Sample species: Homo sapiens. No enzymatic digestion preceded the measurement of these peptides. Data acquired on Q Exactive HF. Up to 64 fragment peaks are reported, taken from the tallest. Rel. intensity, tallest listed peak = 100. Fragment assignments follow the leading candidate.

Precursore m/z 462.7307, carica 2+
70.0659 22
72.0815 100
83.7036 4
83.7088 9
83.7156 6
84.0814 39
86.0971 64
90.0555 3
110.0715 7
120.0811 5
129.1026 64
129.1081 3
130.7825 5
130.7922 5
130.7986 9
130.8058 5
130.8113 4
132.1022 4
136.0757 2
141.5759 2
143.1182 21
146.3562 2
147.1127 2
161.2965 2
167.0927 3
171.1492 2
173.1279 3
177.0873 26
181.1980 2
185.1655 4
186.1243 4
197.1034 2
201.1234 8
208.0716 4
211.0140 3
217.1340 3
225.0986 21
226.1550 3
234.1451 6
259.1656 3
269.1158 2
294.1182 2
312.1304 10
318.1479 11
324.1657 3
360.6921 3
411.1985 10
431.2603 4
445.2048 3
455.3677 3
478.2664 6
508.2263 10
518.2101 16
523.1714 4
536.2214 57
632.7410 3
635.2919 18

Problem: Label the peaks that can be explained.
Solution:
ion	m/z
y1	90.0555
y2	177.0873
b2	225.0986
b3	312.1304
b5	536.2214
b6	635.2919
b6²⁺	318.1479
b3-H2O	294.1182
b5-H2O	518.2101
a2	197.1034
a5	508.2263
internal IS-CO	173.1279
internal IS	201.1234
internal SHV	324.1657
internal SSHV	411.1985
V immonium	72.0815
L/I immonium	86.0971
H immonium	110.0715

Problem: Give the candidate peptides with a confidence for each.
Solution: SHSSHVISA (0.99)

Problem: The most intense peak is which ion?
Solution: The peak at m/z 72.0815 comes from V immonium, that is, the immonium ion of valine.